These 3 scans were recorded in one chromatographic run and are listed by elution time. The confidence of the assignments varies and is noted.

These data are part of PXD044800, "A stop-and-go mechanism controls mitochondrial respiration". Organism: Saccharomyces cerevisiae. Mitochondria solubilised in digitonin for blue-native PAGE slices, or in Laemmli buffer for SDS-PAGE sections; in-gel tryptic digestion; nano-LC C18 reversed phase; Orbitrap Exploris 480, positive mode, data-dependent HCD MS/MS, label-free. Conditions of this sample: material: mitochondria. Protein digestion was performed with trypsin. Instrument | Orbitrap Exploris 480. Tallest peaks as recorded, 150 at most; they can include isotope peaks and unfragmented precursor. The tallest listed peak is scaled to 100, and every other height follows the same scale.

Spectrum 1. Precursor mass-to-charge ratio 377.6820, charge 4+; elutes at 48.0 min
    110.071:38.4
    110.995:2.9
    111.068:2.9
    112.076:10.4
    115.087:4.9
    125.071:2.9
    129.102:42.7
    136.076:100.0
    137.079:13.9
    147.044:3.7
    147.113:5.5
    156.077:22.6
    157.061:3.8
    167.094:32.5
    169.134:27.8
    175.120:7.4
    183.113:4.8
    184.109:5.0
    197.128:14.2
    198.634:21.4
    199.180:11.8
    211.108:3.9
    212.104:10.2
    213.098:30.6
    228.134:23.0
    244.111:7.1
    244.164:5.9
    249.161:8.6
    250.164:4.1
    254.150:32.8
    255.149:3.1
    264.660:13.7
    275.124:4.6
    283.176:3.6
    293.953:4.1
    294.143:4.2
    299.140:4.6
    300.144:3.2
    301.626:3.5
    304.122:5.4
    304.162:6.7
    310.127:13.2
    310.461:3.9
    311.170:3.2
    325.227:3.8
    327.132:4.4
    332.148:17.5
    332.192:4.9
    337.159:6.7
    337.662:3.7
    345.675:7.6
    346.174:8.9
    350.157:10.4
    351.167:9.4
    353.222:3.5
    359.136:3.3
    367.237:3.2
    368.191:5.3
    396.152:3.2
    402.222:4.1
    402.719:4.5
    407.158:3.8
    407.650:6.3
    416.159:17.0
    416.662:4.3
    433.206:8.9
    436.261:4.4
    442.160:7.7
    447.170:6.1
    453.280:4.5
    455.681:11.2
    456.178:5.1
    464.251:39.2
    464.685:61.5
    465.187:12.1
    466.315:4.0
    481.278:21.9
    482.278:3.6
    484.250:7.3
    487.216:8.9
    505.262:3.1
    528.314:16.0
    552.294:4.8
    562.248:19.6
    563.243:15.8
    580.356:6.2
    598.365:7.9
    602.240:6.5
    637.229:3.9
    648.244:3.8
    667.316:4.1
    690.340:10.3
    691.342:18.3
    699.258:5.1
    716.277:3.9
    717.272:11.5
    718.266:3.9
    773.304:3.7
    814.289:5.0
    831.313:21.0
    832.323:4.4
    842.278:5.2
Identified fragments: y1 +H[+57.0215] at 213.098, y2 +H at 350.157, y3 +H at 487.216, y3^2+ at 244.111, y4 +D at 602.240, y4^2+ at 301.626, y5 +D at 717.272, y5^2+ at 359.136, y6 +N at 831.313, y6^2+ at 416.159, y7^2+ +P at 464.685, y7^3+ at 310.127, b2 +LN at 228.134, b5 +PVG at 481.278, y2-H2O at 332.148, y5-H2O at 699.258, y6-NH3 at 814.289, y6-H2O^2+ at 407.158, y6-NH3^2+ at 407.650, y7-H2O^2+ at 455.681, b2-NH3 at 211.108, b5-NH3 at 464.251, a5 at 453.280, int. PVG at 254.150, int. NPV at 311.170, int. PND at 327.132, int. NPVG at 368.191, int. PNDD at 442.160, int. PNDDHH at 716.277, immonium H at 110.071, y7^3+ M+1 at 310.461, y6^2+ M+1 at 416.662, y7^2+ M+1 at 465.187, b5 M+1 at 482.278, y6 M+1 at 832.323
Sequence: LNPVGVPNDDHHH[+57.0215] (toss-up, 40%); LNPVGVPNDDHH[+57.0215]H (long shot, 30%)
Same sequence; the site is what is uncertain.
Observed mass: 1506.699 Da

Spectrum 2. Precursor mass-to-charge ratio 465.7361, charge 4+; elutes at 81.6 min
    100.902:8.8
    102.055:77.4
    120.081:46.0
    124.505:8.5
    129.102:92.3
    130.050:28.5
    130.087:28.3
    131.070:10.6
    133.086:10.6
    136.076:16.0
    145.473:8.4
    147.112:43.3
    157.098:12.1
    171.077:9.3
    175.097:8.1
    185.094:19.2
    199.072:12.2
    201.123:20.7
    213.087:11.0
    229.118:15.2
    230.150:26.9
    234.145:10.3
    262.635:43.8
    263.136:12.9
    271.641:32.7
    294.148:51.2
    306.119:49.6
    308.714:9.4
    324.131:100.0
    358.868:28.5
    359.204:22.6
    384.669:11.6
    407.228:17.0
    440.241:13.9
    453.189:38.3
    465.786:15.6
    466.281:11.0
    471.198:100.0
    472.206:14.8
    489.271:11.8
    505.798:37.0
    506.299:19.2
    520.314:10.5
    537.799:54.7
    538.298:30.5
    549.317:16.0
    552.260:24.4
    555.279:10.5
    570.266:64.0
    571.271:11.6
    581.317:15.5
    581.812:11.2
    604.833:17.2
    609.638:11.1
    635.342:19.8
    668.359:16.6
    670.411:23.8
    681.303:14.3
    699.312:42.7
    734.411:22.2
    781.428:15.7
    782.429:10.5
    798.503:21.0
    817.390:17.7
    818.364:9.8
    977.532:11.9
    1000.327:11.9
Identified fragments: y1 +K at 147.112, y2 +M[+15.9949] at 294.148, y3 +I at 407.228, y4 +L at 520.314, y5 +D at 635.342, y6 +V at 734.411, y8 +DK at 977.532, y8^2+ at 489.271, y9^2+ +P at 537.799, y9^3+ at 358.868, y10^2+ +S at 581.317, b2 +EH[+57.0215] at 324.131, b3 +F at 471.198, b4 +V at 570.266, b5 +E at 699.312, y1-H2O at 129.102, y1-NH3 at 130.087, y2-CH4SO at 230.150, y6-CH4SO at 670.411, y7-CH4SO at 798.503, y9-CH4SO^2+ at 505.798, y10-CH4SO^2+ at 549.317, b2-H2O at 306.119, b3-H2O at 453.189, b4-H2O at 552.260, b5-H2O at 681.303, b6-H2O^2+ at 384.669, a1 at 102.055, int. VE-CO at 201.123, int. PD at 213.087, int. VE at 229.118, int. PDKVD at 555.279, int. PDKVDL at 668.359, immonium F at 120.081, y9^3+ M+1 at 359.204, b3 M+1 at 472.206, y9-CH4SO^2+ M+1 at 506.299, y9^2+ M+1 at 538.298, b4 M+1 at 571.271
Sequence: EH[+57.0215]FVESPDKVDLIM[+15.9949]K (toss-up, 40%); [+57.0215]-EHFVESPDKVDLIM[+15.9949]K (long shot, 25%); E[+57.0215]HFVESPDKVDLIM[+15.9949]K (long shot, 10%)
Same sequence; the site is what is uncertain.
Observed mass: 1858.915 Da

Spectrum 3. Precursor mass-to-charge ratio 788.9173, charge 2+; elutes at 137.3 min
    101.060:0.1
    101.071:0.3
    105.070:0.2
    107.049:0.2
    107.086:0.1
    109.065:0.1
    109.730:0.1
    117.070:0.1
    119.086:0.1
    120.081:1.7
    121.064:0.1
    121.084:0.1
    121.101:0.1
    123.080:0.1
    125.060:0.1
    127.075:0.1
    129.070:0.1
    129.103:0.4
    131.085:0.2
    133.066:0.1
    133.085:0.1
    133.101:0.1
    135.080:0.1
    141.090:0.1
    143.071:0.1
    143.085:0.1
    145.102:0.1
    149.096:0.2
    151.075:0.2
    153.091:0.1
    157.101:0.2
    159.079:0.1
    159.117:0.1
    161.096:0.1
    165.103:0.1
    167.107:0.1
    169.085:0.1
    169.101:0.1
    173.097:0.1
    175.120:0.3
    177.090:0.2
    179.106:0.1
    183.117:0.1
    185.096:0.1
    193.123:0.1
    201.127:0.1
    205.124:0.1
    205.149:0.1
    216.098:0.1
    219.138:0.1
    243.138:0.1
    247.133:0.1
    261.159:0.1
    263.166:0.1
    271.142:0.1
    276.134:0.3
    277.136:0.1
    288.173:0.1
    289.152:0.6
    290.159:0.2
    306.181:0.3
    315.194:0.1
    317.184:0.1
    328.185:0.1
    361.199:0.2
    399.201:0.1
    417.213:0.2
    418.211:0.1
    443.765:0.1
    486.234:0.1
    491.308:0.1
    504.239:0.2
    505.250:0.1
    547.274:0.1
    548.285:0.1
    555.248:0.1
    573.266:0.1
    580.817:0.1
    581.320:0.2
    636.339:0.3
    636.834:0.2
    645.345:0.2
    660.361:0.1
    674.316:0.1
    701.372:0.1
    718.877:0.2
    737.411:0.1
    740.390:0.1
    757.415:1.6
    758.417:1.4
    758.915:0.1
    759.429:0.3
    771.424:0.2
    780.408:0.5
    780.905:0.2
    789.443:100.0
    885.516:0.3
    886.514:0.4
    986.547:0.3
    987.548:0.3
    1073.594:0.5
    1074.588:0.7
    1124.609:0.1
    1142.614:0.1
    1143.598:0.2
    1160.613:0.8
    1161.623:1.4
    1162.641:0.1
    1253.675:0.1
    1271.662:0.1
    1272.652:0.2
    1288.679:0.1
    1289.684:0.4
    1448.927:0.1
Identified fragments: y1 +R at 175.120, y2 +W at 361.199, y3 +W at 547.274, y4 +L at 660.361, y5 +P at 757.415, y6 +K at 885.516, y7 +T at 986.547, y8 +S at 1073.594, y9 +S at 1160.613, y9^2+ at 580.817, y10 +Q at 1288.679, b2 +[+27.9949]-IF at 289.152, b3 +Q at 417.213, b4 +S at 504.239, y5-NH3 at 740.390, y9-H2O at 1142.614, y9-NH3 at 1143.598, y10-NH3 at 1271.662, y10-NH3^2+ at 636.339, b2-H2O at 271.142, b3-H2O at 399.201, b4-H2O at 486.234, b5-H2O at 573.266, b6-H2O at 674.316, a2 at 261.159, prec-NH3^2+ at 780.408, int. QS at 216.098, int. FQ at 276.134, int. STK at 317.184, immonium Q at 101.071, immonium F at 120.081, immonium F M+1 at 121.084, int. FQ M+1 at 277.136, y5 M+1 at 758.417, prec-NH3^2+ M+1 at 780.905, y7 M+1 at 987.548
Sequence: [+27.9949]-IFQSSTKPLWWR (very likely, 85%)
PTMs: formylation on the N-terminus | Theoretical neutral mass: 1575.8198 Da | Cleavages seen: 10 of 11 | Observed mass: 1575.820 Da | Order not fixed by the main ion series: I1-F2